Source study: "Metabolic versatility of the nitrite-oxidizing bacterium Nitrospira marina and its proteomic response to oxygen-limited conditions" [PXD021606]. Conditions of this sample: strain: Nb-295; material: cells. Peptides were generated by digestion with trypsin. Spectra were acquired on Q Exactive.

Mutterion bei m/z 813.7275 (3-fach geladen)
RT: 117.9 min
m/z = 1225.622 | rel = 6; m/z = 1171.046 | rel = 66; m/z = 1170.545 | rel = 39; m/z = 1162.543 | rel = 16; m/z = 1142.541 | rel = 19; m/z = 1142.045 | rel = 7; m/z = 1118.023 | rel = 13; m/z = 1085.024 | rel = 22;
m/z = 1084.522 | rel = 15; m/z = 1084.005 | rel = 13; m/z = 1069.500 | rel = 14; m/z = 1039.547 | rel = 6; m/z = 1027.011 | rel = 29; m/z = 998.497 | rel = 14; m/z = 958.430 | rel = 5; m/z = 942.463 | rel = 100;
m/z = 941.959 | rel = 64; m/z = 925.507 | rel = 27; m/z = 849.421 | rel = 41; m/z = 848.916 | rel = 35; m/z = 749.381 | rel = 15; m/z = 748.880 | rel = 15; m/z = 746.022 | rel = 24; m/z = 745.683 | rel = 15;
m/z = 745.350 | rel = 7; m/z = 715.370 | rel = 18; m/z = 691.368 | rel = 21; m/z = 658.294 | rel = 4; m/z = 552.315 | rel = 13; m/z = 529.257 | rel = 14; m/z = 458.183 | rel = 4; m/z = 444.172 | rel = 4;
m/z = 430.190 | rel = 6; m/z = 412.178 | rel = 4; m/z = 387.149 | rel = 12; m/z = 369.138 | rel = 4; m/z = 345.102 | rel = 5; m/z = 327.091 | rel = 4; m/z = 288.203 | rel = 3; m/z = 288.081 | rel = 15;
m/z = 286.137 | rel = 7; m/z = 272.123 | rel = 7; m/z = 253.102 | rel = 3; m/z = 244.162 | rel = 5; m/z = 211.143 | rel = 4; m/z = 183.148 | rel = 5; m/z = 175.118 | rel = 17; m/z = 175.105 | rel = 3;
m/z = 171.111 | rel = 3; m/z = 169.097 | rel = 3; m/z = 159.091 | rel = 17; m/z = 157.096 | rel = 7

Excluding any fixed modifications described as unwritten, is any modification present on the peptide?
No, nothing to report.

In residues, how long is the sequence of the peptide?
The peptide has 20 residues.

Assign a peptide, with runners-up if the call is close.
VGDDGLWAEDRWNPLYYTIR
Confidence: 0.99
Close rivals: n/a

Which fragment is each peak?
175.118: y1; 288.203: y2; 552.315: y4; 715.370: y5; 925.507: y7; 1039.547: y8; 1225.622: y9; 691.368: y10^2; 748.880: y11^2; 848.916: y13^2; 941.959: y14^2; 998.497: y15^2; 1027.011: y16^2; 1084.522: y17^2; 1142.045: y18^2; 1170.545: y19^2; 157.096: b2; 272.123: b3; 387.149: b4; 444.172: b5; 369.138: b4-H2O; 171.111: int(GL); 183.148: int(PL-CO); 211.143: int(PL); 286.137: int(DGL); 288.081: int(GDD); 345.102: int(GDDG); 159.091: imm. W; 749.381: y11^2+i; 849.421: y13^2+i; 942.463: y14^2+i; 1085.024: y17^2+i; 1142.541: y18^2+i; 1171.046: y19^2+i

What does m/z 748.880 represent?
The ion at m/z 748.880 is y11^2, corresponding to the last 11 residues (DRWNPLYYTIR), charge 2+.